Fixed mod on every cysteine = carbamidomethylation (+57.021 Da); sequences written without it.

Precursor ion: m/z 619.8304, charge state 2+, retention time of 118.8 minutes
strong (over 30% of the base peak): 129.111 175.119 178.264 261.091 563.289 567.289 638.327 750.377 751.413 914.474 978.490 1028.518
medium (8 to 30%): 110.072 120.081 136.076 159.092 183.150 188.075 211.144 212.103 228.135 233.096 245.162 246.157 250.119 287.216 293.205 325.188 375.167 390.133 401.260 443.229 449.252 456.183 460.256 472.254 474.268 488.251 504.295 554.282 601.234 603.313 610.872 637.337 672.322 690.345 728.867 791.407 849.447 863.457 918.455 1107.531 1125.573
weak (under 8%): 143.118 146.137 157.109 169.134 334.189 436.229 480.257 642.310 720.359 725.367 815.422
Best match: LPNYLASTGFR 99%
Mods: none
Formula: C57H87N15O16
Error: +0.6 ppm
Matched intensity: 43%
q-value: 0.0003
Order not fixed by the main ion series: T8-F10
Peak assignments: 120.081 is imm F, 136.076 is imm Y, 157.109 is y1-H2O, 175.119 is y1, 183.150 is a2, 211.144 is b2, 325.188 is b3, 375.167 is int PNY, 460.256 is a4, 480.257 is y4, 488.251 is b4, 554.282 is y10-H2O++, 563.289 is y10++, 567.289 is y5, 638.327 is y6, 751.413 is y7, 914.474 is y8, 1028.518 is y9, 1125.573 is y10

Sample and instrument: Source species: Rhizobium etli CFN 42. The sample: strain: CFN42; material: free-living cells; setting: free-living culture; time: 6 h growth; medium: minimal medium with ammonium chloride and succinate. Cleavage enzyme: trypsin. Tandem mass spectra were obtained on LTQ by means of HCD fragmentation.